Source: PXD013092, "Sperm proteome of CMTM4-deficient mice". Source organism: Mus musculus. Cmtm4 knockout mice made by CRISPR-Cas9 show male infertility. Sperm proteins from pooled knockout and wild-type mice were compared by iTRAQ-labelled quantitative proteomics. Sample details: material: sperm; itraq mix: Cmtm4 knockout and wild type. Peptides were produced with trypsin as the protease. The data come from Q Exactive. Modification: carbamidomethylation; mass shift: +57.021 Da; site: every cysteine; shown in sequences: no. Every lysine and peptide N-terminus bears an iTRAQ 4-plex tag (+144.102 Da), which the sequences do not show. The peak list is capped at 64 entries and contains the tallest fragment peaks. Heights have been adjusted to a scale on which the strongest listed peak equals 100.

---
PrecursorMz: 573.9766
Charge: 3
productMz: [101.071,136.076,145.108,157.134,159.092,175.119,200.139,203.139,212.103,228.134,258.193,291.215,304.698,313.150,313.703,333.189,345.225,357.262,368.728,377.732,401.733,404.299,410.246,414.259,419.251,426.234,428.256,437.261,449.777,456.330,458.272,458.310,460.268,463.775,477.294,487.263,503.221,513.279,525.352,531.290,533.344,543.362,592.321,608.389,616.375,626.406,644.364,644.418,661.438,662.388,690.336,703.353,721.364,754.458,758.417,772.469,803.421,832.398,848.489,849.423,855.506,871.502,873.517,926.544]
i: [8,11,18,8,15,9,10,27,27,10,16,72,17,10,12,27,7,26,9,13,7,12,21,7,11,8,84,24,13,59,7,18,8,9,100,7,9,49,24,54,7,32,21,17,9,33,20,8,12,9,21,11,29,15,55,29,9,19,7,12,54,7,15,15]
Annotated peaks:
- y1+ +K, 291.22
- y2+ +W, 477.29
- y3+ +D, 592.32
- y4+ +E, 721.36
- y5+ +Q, 849.42
- b2+ +ST, 333.19
- b4+ +PT, 531.29
- b6+ +IN, 758.42
- b7+ +L, 871.50
- y2-NH3+, 460.27
- y4-H2O+, 703.35
- y5-NH3+, 832.40
- b4-H2O+, 513.28
- internal-PTIN, 426.23
- Q immonium, 101.07
- W immonium, 159.09
- intact tag, 145.11
Ranked matches:
- STPTINLQEDWK (prob. 99%)
PTMs: only the fixed ones | Elemental formula: C71[13C]6H122N18[15N]2O24 | Theoretical neutral mass: 1718.9083 Da | Intensity explained: 38% | Cleavages seen: 8 of 11 | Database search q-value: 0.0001 | Source protein: Phospholipase B1, membrane-associated (Plb1, Q3TTY0) | Protein positions: 1195-1206 | Taxon: Mus musculus | Observed mass: 1718.908 Da | Residues the ladder does not order: S1-T2, P3-T4, I5-N6